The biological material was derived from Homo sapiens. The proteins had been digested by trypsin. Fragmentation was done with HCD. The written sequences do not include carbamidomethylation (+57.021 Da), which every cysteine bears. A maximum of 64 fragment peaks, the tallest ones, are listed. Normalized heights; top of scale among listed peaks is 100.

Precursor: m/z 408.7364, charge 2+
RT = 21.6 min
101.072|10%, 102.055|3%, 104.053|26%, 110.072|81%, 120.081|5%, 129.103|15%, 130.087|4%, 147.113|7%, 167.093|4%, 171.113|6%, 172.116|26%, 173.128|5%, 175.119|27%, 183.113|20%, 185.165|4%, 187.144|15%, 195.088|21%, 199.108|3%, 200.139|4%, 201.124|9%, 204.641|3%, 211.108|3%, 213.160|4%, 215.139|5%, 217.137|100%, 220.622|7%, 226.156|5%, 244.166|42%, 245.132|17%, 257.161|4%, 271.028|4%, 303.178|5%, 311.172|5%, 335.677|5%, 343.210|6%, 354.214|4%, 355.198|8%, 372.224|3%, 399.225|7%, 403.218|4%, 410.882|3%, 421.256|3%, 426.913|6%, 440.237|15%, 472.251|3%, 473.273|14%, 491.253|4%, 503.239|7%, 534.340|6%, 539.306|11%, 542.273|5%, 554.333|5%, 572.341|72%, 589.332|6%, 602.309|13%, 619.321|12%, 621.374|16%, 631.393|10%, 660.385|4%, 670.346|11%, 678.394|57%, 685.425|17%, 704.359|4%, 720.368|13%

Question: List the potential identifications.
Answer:
* MIVTQPK (near certain, 99%)

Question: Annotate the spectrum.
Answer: 101.07 [imm(Q)], 104.05 [imm(M)], 129.10 [y(1)-H2O], 130.09 [y(1)-NH3], 147.11 [y(1)], 217.14 [a(2)], 226.16 [y(2)-H2O], 244.17 [y(2)], 245.13 [b(2)], 354.21 [y(3)-H2O], 355.20 [y(3)-NH3], 372.22 [y(3)], 473.27 [y(4)], 554.33 [y(5)-H2O], 572.34 [y(5)], 685.43 [y(6)]

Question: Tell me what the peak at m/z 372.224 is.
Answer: You are looking at y(3) at m/z 372.224, which corresponds to the last 3 residues (QPK), charge 1+.

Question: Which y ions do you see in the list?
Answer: y1, y2, y3, y4, y5 and y6.

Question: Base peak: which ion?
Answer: At m/z 217.137 the ion is a(2), which denotes the first 2 residues (MI), charge 1+, minus CO.

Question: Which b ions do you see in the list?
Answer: b2.